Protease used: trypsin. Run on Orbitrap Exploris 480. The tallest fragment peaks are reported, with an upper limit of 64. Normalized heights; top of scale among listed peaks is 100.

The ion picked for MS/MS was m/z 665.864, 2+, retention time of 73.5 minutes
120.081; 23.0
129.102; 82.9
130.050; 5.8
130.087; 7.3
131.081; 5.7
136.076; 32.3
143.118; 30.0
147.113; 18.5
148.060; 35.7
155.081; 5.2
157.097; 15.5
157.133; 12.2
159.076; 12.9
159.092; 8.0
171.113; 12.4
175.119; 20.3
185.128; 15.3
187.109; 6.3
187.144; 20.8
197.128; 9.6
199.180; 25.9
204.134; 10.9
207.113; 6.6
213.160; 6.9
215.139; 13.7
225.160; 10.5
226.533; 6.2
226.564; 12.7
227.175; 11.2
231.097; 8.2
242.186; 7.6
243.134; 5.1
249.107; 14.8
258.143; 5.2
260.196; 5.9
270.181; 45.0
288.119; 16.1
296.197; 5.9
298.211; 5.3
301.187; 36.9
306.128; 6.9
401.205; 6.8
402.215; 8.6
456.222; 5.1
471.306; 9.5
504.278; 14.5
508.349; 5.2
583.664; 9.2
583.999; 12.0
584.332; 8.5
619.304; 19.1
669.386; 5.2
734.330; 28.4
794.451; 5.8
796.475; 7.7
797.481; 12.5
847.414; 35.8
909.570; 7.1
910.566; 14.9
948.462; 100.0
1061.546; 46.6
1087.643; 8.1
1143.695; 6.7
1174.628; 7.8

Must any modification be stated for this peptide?
No, none to report.

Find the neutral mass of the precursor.
Take the m/z, subtract 1.00728, multiply what remains by 2, and you get 1329.713 Da.

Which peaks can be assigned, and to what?
y1	175.119
y4	504.278
y5	619.304
y6	734.330
y7	847.414
y8	948.462
y9	1061.546
y10	1174.628
b2	157.097
b3	270.181
a2	129.102
a3	242.186
int. IT-CO	187.144
int. IT-H2O	197.128
int. II-CO	199.180
int. VI	213.160
int. IT	215.139
int. II	227.175
int. TE	231.097

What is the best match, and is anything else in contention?
GVIITLDDVTER
How sure: 0.99

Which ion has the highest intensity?
At m/z 948.462 the ion is y8, which denotes the last 8 residues (TLDDVTER), charge 1+.

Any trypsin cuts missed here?
Count: 0.

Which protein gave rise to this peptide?
histidine kinase (Ferpe_1515, H9UDJ0), residues 661 to 672.